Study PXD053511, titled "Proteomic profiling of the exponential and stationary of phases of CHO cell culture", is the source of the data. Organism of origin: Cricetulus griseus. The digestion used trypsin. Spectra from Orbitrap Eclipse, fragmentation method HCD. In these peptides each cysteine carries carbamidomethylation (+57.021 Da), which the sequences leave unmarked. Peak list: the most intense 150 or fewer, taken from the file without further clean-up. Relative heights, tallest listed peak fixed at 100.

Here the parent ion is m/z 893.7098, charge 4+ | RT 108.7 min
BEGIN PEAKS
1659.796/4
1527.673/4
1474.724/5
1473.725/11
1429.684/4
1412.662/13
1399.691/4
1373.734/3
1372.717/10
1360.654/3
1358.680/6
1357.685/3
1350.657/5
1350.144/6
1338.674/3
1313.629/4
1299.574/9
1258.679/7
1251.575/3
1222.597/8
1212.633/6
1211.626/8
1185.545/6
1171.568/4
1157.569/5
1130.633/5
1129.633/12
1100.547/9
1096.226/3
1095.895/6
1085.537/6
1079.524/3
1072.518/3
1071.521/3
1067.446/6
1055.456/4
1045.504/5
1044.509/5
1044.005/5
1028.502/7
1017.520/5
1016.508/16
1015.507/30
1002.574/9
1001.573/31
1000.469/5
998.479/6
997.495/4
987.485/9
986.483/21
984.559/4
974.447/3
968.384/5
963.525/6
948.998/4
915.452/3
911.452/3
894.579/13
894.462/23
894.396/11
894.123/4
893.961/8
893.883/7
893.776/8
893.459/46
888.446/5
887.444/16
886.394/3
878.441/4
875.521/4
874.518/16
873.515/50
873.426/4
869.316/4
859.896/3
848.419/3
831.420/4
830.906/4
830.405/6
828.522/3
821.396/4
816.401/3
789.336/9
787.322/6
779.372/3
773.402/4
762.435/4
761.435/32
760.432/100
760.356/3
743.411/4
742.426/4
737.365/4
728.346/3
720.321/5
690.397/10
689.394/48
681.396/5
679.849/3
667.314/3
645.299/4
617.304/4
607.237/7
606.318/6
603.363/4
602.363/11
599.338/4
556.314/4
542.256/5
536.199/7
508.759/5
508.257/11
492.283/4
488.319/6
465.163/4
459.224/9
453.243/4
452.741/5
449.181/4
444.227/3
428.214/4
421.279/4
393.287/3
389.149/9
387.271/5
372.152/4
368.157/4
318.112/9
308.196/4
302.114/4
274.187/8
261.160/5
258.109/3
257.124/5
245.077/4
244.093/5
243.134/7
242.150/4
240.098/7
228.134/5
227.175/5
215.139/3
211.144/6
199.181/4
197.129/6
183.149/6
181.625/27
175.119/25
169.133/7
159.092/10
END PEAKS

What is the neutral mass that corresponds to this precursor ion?
3570.810 Da [(m/z − 1.00728) × 4].

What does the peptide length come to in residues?
Its length is 31 residues.

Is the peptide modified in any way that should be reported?
No, none.

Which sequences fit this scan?
- LLKEDSSNQPVFDWIEANLNEQQIASNTLVR - 99%

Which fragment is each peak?
760.432 -> y7, 873.515 -> y8, 689.394 -> y6, 761.435 -> y7 iso1, 1001.573 -> y9, 1015.507 -> b9, 175.119 -> y1, 874.518 -> y8 iso1, 887.444 -> b8, 1016.508 -> b9 iso1, 1129.633 -> y10, 508.257 -> b9(2+), 1473.725 -> b13, 602.363 -> y5, 1372.717 -> y12, 159.092 -> immonium W, 690.397 -> y6 iso1, 1100.547 -> b19(2+), 1002.574 -> y9 iso1, 459.224 -> internal PVFD, 274.187 -> y2, 1211.626 -> b11, 169.133 -> b3-H2O(2+), 243.134 -> internal IE, 1258.679 -> y11, 240.098 -> internal EQ-H2O, 1358.680 -> b12, 1350.144 -> b23(2+), 606.318 -> b11(2+), 830.405 -> b14(2+), 197.129 -> internal PV, 998.479 -> b9-NH3, 1212.633 -> b11 iso1, 488.319 -> y4, 1157.569 -> b20(2+), 228.134 -> internal NL, 244.093 -> internal NE, 1044.509 -> b18(2+) iso1, 387.271 -> y3, 1130.633 -> y10 iso1, 1474.724 -> b13 iso1, 888.446 -> b8 iso1, 227.175 -> b2, 1350.657 -> b23(2+) iso1, 257.124 -> internal QQ, 508.759 -> b9(2+) iso1, 1044.005 -> b18(2+), 1017.520 -> b9 iso2, 199.181 -> a2, 645.299 -> internal PVFDW, 875.521 -> y8 iso2, 245.077 -> internal ED, 743.411 -> y13(2+), 556.314 -> y10-H2O(2+), 428.214 -> internal IEAN, 242.150 -> internal QI, 737.365 -> b13(2+), 830.906 -> b14(2+) iso1, 449.181 -> internal FDW, 492.283 -> y9-H2O(2+), 997.495 -> b9-H2O, 773.402 -> b7, 1659.796 -> b14, 821.396 -> b14-H2O(2+), 878.441 -> b15-NH3(2+), 599.338 -> b5, 302.114 -> internal DW, 762.435 -> y7 iso2, 603.363 -> y5 iso1, 372.152 -> internal NEQ, 742.426 -> y7-H2O, 679.849 -> b12(2+), 444.227 -> b8(2+), 215.139 -> internal TL, 258.109 -> internal EQ

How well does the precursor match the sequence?
Expected m/z 893.7061; deviation +4.1 ppm.

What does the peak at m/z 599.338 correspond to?
Identity of m/z 599.338: b5 - the first 5 residues (LLKED), charge 1+.